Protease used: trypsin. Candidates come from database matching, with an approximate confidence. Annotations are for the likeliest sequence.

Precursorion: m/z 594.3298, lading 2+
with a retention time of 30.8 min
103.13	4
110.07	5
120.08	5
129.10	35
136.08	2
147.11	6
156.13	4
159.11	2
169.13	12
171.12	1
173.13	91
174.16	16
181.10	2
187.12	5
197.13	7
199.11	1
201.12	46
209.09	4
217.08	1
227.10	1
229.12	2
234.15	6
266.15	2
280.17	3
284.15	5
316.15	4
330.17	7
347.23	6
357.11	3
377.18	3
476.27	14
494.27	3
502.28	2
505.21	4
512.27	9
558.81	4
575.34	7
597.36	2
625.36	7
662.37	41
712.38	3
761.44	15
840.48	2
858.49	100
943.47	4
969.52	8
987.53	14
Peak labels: {"147.11": "y1 +K", "234.15": "y2 +S", "347.23": "y3 +L", "476.27": "y4 +E", "575.34": "y5 +V", "662.37": "y6 +S", "761.44": "y7 +V", "858.49": "y8 +P", "987.53": "y9 +E", "201.12": "b2 +SL", "330.17": "b3 +E", "712.38": "b7", "129.10": "y1-18", "840.48": "y8-18", "969.52": "y9-18", "173.13": "a2", "169.13": "int PV-28", "197.13": "int PV", "199.11": "int EP-28", "209.09": "int EP-18", "227.10": "int EP", "229.12": "int VE", "316.15": "int SVE", "512.27": "int PVSVE", "625.36": "int PVSVEL"}
Proposed sequence: SLEPVSVELSK
Conf.: 99%
Calculated mass: 1186.6445 Da; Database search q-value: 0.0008; Precursor neutral mass: 1186.645 Da